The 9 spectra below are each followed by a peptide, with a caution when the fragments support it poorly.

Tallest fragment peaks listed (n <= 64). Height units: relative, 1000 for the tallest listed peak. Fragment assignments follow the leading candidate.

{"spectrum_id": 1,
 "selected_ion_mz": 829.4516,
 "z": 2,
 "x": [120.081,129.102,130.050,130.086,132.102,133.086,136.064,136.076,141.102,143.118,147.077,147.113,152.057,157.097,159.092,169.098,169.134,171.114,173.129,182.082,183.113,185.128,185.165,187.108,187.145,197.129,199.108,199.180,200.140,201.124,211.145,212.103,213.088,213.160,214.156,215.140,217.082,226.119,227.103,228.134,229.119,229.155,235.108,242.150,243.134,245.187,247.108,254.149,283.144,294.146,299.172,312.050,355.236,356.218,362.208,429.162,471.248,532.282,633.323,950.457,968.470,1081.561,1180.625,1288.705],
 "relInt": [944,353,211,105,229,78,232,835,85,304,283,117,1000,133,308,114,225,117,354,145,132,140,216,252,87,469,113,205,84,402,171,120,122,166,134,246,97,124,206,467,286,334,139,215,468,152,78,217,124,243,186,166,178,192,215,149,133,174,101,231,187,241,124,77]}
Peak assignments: none made
Proposed sequence: unassigned
Measured neutral mass: 1656.889 Da

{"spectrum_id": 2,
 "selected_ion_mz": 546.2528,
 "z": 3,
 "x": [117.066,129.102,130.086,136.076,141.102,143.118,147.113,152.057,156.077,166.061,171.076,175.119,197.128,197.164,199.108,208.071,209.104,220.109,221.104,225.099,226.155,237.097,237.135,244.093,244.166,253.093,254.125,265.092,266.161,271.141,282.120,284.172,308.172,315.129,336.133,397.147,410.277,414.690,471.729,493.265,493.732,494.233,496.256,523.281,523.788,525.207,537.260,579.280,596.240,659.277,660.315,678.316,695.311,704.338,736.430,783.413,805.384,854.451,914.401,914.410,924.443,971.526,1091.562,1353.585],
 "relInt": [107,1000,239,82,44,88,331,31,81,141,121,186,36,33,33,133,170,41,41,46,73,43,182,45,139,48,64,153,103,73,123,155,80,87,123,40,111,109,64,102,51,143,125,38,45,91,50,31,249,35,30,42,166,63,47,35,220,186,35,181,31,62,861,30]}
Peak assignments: y1 at 147.113; y2 at 284.172; y4++ at 271.141; y5 at 704.338; y6 at 805.384; y7++ at 471.729; y11++ at 678.316; b2 at 282.120; b3 at 397.147; b4 at 525.207; b5 at 596.240; b6 at 695.311; b11 at 1353.585; y1-H2O at 129.102; y1-NH3 at 130.086; y2-H2O at 266.161; y7-H2O at 924.443; a1 at 117.066; a2 at 254.125; internal AVH at 308.172; internal DQA at 315.129; Y immonium at 136.076
Proposed sequence: [Carbamidomethyl]-SHDQAVHTYQEHK, probability 45%; alternatively SH[Carbamidomethyl]DQAVHTYQEHK, probability 25%
These differ only in where the modification sits.
Measured neutral mass: 1635.737 Da

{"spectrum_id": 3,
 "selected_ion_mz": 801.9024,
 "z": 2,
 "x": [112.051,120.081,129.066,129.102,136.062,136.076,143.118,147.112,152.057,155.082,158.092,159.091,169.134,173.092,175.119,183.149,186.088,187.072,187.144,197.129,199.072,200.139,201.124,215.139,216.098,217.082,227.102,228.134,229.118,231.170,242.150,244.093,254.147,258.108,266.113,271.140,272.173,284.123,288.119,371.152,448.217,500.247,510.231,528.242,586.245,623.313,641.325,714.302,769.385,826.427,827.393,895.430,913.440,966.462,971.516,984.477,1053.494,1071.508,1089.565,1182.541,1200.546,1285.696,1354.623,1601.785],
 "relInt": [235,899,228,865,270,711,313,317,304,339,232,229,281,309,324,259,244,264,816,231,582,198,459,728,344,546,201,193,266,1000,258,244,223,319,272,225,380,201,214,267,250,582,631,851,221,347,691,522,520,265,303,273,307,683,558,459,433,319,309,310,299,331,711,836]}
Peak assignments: y2 at 231.170; b2 at 129.066; b3 at 258.108; b7 at 528.242; b8 at 641.325; b9 at 769.385; b11 at 913.440; b12 at 984.477; b13 at 1071.508; b14 at 1200.546; b7-H2O at 510.231; b8-H2O at 623.313; b11-H2O at 895.430; b12-H2O at 966.462; b13-H2O at 1053.494; b14-H2O at 1182.541; b16-H2O at 1354.623; a7 at 500.247; internal GSA at 216.098; internal GEG at 244.093; internal GGGV at 271.140; internal ASE at 288.119
Proposed sequence: AGEGGGVIQGSASEATLV, probability 99%
Bond coverage: 10 of 17; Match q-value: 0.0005; Measured neutral mass: 1601.790 Da

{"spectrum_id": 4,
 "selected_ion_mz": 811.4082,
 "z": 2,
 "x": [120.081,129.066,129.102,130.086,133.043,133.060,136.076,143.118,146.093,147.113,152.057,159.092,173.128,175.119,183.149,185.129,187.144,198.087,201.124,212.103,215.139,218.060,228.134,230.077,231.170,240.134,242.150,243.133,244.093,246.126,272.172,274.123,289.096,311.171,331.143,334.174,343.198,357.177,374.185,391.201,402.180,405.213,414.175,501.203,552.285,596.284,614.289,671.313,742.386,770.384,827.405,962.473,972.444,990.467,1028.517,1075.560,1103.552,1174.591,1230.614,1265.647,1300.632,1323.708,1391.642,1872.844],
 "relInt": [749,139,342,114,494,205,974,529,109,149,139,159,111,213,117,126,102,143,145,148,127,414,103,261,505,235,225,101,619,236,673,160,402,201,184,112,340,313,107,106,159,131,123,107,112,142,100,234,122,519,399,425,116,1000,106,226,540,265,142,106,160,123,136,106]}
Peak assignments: y2 at 231.170; y3 at 391.201; b3 at 414.175; b5 at 614.289; b6 at 671.313; b7 at 770.384; b8 at 827.405; b9 at 990.467; b10 at 1103.552; b10++ at 552.285; b11 at 1174.591; b13 at 1391.642; b5-H2O at 596.284; a7 at 742.386; a9 at 962.473; a10 at 1075.560; internal LAG at 242.150; internal AGC[Carbamidomethyl] at 289.096; internal GC[Carbamidomethyl]L at 331.143; internal GYL at 334.174; internal LAGC[Carbamidomethyl] at 402.180; internal GYLA at 405.213; F immonium at 120.081; C(cam) immonium at 133.043; Y immonium at 136.076
Proposed sequence: FEHSLGVGYLAGC[Carbamidomethyl]LV, probability 99%
Bond coverage: 10 of 14; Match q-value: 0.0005; Measured neutral mass: 1620.802 Da

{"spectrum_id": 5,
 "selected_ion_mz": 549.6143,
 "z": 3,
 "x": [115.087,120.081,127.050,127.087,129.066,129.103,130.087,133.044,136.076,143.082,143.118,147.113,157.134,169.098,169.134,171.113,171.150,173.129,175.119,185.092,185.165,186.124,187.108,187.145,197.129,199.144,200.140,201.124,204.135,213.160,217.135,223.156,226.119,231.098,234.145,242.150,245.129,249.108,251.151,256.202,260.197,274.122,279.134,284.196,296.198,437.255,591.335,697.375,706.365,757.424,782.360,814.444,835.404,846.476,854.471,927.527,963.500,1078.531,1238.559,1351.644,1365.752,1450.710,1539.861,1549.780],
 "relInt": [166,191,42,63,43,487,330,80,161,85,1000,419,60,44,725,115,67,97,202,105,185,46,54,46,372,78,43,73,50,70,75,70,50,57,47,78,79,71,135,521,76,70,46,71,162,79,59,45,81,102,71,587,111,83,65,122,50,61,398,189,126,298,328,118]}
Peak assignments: y1 at 147.113; y2 at 260.197; y5 at 591.335; y6 at 706.365; y7 at 835.404; y8 at 963.500; y9 at 1078.531; y10 at 1238.559; y11 at 1351.644; y12 at 1450.710; y13 at 1549.780; b2 at 197.129; b3 at 296.198; y1-H2O at 129.103; y1-NH3 at 130.087; a2 at 169.134; C(cam) immonium at 133.044
Proposed sequence: PVVIC[Carbamidomethyl]DKEDTETIK, probability 99%
Bond coverage: 11 of 13; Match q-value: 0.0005; Measured neutral mass: 1645.821 Da

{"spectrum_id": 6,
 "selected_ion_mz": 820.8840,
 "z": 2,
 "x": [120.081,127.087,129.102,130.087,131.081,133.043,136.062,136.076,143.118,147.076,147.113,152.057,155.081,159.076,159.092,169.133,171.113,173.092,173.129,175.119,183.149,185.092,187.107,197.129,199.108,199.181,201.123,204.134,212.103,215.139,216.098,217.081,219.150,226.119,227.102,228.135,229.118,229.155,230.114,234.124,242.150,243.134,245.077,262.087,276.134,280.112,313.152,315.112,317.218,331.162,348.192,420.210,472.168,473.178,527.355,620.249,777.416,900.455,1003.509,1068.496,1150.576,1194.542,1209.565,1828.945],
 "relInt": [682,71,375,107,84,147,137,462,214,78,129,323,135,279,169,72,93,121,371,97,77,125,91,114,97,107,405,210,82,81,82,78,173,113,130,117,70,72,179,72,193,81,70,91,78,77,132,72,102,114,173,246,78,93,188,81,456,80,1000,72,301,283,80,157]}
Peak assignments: y1 at 147.113; y2 at 204.134; y4 at 420.210; y7 at 777.416; y9 at 1003.509; y10 at 1150.576; b2 at 159.076; b3 at 230.114; b4 at 331.162; y1-H2O at 129.102; y1-NH3 at 130.087; y2-NH3 at 187.107; b3-H2O at 212.103; b4-H2O at 313.152; b5-H2O at 473.178; b6-H2O at 620.249; a2 at 131.081; internal FIS at 348.192; F immonium at 120.081; C(cam) immonium at 133.043
Proposed sequence: SAATC[Carbamidomethyl]FPEPFISEGK, probability 99%
Bond coverage: 9 of 14; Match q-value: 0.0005; Measured neutral mass: 1639.753 Da

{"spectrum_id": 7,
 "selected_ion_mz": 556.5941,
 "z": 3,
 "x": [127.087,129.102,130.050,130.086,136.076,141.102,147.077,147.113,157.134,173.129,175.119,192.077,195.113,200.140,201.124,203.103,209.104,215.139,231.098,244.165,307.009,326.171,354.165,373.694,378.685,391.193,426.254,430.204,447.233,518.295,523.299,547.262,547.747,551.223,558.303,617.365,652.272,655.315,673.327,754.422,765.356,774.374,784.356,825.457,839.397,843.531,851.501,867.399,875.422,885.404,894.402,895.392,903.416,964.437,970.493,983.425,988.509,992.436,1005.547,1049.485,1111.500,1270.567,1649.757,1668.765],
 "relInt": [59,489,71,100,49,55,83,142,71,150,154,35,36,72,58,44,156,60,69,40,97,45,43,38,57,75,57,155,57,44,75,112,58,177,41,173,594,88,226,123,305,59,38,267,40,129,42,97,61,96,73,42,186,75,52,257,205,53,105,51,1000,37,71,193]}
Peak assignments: y1 at 175.119; y3 at 391.193; y4 at 551.223; y5 at 652.272; y6 at 765.356; y7 at 894.402; b3 at 430.204; b4 at 558.303; b5 at 673.327; b6 at 774.374; b7 at 903.416; b5-H2O at 655.315; b6-H2O++ at 378.685; b7-H2O at 885.404; a7 at 875.422
Proposed sequence: [Carbamidomethyl]-RTDKDTEITC[Carbamidomethyl]SER, probability 70%
Measured neutral mass: 1666.760 Da

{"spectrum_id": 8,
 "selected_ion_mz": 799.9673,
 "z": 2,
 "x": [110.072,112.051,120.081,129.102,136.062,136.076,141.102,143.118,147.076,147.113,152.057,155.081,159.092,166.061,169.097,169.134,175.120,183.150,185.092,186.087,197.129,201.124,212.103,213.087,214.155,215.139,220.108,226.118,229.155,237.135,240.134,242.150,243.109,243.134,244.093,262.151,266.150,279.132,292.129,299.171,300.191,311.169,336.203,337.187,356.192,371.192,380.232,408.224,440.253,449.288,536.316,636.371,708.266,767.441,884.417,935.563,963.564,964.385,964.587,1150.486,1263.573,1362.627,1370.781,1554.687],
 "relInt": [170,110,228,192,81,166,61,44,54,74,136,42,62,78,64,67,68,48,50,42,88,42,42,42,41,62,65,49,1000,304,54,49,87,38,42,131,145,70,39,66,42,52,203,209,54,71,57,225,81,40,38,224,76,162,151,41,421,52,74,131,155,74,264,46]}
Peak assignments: y2 at 229.155; y3 at 300.191; y7 at 636.371; b9 at 767.441; b11 at 963.564; b16 at 1370.781; b5-NH3 at 408.224; a11 at 935.563; internal PAA at 240.134; internal AGL at 242.150; internal PPA at 266.150; internal PAAA at 311.169; internal PPAA at 337.187
Proposed sequence: KPAAGLSAAPVPPAAAPL, probability 60%
Measured neutral mass: 1597.920 Da

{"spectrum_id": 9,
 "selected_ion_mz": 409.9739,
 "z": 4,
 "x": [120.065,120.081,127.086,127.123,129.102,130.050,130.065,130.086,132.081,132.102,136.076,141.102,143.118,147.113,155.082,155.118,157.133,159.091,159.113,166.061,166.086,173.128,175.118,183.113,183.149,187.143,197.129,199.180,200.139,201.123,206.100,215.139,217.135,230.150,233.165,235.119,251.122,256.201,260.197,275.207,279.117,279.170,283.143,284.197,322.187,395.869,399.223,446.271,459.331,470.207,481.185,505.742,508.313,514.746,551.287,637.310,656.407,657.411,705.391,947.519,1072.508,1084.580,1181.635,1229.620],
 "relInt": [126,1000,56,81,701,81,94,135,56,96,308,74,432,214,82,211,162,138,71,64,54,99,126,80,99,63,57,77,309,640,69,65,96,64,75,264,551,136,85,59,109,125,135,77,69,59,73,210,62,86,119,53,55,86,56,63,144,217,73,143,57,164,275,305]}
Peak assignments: y1 at 147.113; y2 at 275.207; y4 at 459.331; y8 at 947.519; y9 at 1084.580; y10 at 1181.635; y1-H2O at 129.102; y1-NH3 at 130.086; a2 at 200.139
Proposed sequence: [Carbamidomethyl]-AVDIPHMDIEALKK, probability 30%
Measured neutral mass: 1635.866 Da

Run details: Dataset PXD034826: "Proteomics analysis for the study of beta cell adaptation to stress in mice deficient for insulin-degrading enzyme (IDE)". The analysed material came from Mus musculus. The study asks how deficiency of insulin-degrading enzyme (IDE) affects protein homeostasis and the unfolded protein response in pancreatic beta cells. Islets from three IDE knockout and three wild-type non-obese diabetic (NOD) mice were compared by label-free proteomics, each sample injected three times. The peptides come from proteins digested with trypsin. Instrument used: timsTOF. Multiply charged fragments may be listed at their singly charged m/z, since the data were charge-deconvoluted.